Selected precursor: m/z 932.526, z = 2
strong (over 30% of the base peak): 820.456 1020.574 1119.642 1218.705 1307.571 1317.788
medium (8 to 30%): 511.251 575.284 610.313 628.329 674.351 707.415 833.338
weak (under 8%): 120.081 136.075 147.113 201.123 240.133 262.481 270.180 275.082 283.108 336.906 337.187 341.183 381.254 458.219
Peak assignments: y1 147.113; y8 820.456; y10 1020.574; y11 1119.642; y12 1218.705; y13 1317.788; b7-H2O 628.329; int. SL 201.123; int. PAA 240.133; int. PAASTF 575.284; imm. F 120.081
Peptide: ATSTSVVVVSLPAASTFVK
Estimated confidence: highly likely, 90%
PTMs: none
Elemental formula: C84H142N20O27
Calculated monoisotopic mass: 1863.0353 Da
Share of listed intensity explained: 70%
Cleavages seen: 6 of 18
Precursor neutral mass: 1863.037 Da
Stretches of unproven order: A1-V6, S10-L11, P12-V18

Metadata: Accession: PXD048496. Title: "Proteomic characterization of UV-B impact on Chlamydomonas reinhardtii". Sample from Chlamydomonas reinhardtii. Proteins were proteolysed with trypsin. Measurements were performed with Q Exactive HF as the instrument.